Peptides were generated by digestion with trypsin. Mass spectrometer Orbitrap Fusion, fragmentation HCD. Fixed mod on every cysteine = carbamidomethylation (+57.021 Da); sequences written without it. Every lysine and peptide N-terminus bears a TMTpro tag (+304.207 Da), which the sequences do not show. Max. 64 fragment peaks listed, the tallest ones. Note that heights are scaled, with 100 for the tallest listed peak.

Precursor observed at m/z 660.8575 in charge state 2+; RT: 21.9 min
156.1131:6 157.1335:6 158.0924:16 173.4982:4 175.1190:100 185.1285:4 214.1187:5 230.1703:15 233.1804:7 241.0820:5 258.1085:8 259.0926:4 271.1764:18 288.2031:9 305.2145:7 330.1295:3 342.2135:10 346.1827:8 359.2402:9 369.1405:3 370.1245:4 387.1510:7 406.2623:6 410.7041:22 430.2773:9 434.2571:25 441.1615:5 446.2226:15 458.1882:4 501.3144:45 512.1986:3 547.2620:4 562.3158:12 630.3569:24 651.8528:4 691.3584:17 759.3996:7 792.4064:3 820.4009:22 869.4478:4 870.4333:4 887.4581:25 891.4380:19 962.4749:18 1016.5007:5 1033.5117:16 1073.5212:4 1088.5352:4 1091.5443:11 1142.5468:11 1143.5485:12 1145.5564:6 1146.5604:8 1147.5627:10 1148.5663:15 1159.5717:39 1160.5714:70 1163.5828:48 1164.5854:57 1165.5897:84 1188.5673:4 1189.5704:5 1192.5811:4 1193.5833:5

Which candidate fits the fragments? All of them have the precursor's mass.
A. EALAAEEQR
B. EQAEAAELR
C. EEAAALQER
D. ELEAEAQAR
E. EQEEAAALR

E, EQEEAAALR.

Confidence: near certain, 99%
Fragment annotation:
157.1335 → int AL-CO
158.0924 → y1-NH3
175.1190 → y1
185.1285 → int AL
214.1187 → int AAA
241.0820 → int EE-H2O
258.1085 → int QE
259.0926 → int EE
271.1764 → y2-NH3
288.2031 → y2
305.2145 → tag ion
330.1295 → int EEA
342.2135 → y3-NH3
359.2402 → y3
369.1405 → int QEE-H2O
387.1510 → int QEE
406.2623 → a1
430.2773 → y4
434.2571 → b1
458.1882 → int QEEA
501.3144 → y5
562.3158 → b2
630.3569 → y6
651.8528 → p-H2O++
691.3584 → b3
759.3996 → y7
792.4064 → a4
820.4009 → b4
869.4478 → y8-H2O
870.4333 → y8-NH3
887.4581 → y8
891.4380 → b5
962.4749 → b6
1033.5117 → b7